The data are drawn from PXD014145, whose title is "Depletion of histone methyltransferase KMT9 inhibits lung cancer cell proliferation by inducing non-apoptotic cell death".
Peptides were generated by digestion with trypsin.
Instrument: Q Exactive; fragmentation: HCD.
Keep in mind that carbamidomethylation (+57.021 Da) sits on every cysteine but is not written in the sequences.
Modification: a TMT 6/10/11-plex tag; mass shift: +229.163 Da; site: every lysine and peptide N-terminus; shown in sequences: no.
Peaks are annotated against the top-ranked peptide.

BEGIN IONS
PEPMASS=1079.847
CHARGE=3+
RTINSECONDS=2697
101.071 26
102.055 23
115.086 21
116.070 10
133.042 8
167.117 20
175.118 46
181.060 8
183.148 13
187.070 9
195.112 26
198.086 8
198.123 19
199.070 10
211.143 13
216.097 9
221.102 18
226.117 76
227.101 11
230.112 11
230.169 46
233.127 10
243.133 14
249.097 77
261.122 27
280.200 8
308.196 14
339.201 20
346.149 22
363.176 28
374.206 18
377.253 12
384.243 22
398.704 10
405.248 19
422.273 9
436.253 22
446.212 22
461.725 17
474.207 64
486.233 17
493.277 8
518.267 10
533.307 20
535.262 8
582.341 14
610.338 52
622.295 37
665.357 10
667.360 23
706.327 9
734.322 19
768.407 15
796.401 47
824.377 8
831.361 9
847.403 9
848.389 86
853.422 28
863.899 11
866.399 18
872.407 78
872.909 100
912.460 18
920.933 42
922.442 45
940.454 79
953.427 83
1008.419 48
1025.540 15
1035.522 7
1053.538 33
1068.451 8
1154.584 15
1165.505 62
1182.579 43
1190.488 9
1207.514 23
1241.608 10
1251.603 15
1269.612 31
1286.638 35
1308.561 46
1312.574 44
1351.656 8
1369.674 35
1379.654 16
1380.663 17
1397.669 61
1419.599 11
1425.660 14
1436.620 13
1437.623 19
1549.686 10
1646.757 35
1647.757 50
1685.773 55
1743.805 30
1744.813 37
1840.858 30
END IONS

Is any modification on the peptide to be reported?
None.

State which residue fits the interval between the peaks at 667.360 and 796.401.
Here the gap is 129.041, a match for glutamate (E) with its residue mass of 129.043.

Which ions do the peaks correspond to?
y1+ +R	175.12
y4+ +SCL	535.26
y5+ +S	622.30
y7+ +PE	848.39
y8+ +C	1008.42
y10+ +QA	1207.51
y11+ +T	1308.56
y12+ +Q	1436.62
y14+ +PL	1646.76
y15+ +P	1743.81
y15++	872.41
y16+ +P	1840.86
y16++	920.93
b2+ +PG	384.24
b4+ +PE	610.34
b5+ +G	667.36
b6+ +E	796.40
b7+ +G	853.42
b8+ +S	940.45
b9+ +L	1053.54
b10+ +E	1182.58
b11+ +S	1269.61
b12+ +Q	1397.67
y7-NH3+	831.36
y10-NH3+	1190.49
y12-NH3+	1419.60
y15-NH3++	863.90
b8-H2O+	922.44
b9-H2O+	1035.52
b11-H2O+	1251.60
b12-H2O+	1379.65
a4+	582.34
a6+	768.41
a8+	912.46
a9+	1025.54
a10+	1154.58
a11+	1241.61
a12+	1369.67
internal PP-CO	167.12
internal PL-CO	183.15
internal EG	187.07
internal PP	195.11
internal SQ-H2O	198.09
internal QP-CO	198.12
internal PL	211.14
internal SQ	216.10
internal QP	226.12
internal PE	227.10
internal QT	230.11
internal LE	243.13
internal PPL	308.20
internal PLQ	339.20
internal PPPL	405.25
internal PPLQ	436.25
internal PPPLQ	533.31
internal PPLQTQ	665.36
imm. Q	101.07
imm. E	102.06
imm. C(cam)	133.04
tag ion	230.17
y15++ isotope	872.91
b12-H2O+ isotope	1380.66
y12+ isotope	1437.62
y14+ isotope	1647.76
y15+ isotope	1744.81

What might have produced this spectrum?
- PGPEGEGSLESQPPPLQTQACPESSCLR	98%

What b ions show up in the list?
b2, b4, b5, b6, b7, b8, b9, b10, b11 and b12.

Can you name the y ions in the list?
y1, y4, y5, y7, y8, y10, y11, y12, y14, y15 and y16.